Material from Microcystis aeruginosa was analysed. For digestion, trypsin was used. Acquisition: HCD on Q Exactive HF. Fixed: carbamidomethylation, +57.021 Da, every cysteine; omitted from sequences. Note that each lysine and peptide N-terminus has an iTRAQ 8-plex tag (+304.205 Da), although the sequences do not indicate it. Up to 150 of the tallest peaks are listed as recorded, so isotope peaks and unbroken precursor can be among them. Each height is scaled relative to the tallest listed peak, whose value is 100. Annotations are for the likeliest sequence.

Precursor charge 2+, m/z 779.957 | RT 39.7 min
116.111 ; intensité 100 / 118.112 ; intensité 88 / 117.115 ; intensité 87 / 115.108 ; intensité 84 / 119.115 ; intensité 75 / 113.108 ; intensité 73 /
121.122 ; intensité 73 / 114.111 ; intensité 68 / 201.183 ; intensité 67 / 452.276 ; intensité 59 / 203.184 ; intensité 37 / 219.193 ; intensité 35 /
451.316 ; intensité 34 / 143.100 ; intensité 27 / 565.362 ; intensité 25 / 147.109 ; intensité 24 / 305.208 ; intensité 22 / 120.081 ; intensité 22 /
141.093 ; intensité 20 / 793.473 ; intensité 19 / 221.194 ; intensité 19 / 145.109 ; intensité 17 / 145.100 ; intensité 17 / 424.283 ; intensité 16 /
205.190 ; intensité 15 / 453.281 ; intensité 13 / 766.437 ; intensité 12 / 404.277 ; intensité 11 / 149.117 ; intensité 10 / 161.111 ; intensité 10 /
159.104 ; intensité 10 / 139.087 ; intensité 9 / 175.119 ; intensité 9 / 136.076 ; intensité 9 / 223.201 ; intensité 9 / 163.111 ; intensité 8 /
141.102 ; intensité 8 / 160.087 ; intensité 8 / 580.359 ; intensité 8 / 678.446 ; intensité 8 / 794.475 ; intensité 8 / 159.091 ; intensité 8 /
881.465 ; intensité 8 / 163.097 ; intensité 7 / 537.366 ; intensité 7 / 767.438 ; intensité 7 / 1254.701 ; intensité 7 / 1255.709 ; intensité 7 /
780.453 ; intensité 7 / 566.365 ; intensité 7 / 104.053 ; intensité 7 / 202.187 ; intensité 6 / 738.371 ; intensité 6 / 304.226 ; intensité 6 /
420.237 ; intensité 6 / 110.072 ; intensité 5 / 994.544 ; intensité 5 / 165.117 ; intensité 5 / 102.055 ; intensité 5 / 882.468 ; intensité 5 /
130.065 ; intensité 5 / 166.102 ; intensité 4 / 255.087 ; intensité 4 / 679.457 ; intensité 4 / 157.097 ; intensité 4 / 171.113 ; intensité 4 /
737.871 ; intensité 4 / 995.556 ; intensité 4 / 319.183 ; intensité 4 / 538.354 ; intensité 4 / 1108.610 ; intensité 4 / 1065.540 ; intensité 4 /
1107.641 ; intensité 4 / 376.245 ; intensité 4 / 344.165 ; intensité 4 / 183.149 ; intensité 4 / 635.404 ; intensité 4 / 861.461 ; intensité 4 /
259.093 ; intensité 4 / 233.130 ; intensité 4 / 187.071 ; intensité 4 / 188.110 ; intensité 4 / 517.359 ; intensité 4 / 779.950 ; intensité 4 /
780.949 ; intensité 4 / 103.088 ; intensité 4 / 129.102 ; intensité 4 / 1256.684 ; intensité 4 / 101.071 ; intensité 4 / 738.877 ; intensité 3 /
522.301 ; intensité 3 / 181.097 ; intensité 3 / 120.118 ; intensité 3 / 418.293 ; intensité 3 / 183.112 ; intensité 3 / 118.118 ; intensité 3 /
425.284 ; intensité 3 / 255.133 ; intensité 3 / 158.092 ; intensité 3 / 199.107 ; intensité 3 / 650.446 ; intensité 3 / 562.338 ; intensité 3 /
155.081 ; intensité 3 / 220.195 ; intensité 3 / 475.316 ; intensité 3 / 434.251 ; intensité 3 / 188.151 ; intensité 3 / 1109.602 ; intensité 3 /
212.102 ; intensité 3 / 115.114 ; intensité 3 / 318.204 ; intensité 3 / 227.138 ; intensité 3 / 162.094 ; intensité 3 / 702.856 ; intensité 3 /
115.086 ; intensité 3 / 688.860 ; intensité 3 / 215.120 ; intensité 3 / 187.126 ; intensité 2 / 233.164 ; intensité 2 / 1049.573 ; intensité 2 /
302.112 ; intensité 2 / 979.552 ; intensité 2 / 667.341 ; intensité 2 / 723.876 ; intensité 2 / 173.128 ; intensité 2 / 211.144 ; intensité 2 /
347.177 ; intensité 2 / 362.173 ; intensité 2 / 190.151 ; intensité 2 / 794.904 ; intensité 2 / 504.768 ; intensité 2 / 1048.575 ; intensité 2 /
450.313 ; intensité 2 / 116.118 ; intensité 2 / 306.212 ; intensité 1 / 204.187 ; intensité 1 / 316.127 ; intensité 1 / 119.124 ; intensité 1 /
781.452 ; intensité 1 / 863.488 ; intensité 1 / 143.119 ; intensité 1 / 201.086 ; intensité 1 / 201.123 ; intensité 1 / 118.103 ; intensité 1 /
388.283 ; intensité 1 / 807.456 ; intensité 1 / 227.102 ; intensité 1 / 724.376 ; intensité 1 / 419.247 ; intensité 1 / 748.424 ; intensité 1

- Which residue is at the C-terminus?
  Lysine (K).

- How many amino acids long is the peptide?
  7 residues.

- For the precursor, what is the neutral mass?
  Computed: 1557.899 Da. Method: (m/z − 1.00728) × 2.

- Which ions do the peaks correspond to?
  451.32 y1; 580.36 y2; 766.44 y3; 881.47 y4; 994.54 y5; 1107.64 y6; 452.28 b1; 565.36 b2; 678.45 b3; 793.47 b4; 979.55 b5; 748.42 y3-H2O; 424.28 a1; 537.37 a2; 650.45 a3; 779.95 p(2+); 102.06 immonium E; 159.09 immonium W; 113.11 reporter; 114.11 reporter; 115.11 reporter; 115.11 reporter; 116.11 reporter; 116.12 reporter; 117.12 reporter; 118.10 reporter; 118.11 reporter; 118.12 reporter; 119.12 reporter; 120.12 reporter; 121.12 reporter; 425.28 a1 iso1; 453.28 b1 iso1; 566.37 b2 iso1; 767.44 y3 iso1; 780.45 p(2+) iso1; 780.95 p(2+) iso2; 781.45 p(2+) iso3; 794.48 b4 iso1; 882.47 y4 iso1

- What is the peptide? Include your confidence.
  FIIDWEK (0.99)

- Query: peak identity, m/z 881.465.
  Assignment for m/z 881.465: y4, i.e. the last 4 residues (DWEK), charge 1+.

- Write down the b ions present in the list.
  b1, b2, b3, b4 and b5.

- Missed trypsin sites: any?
  Zero.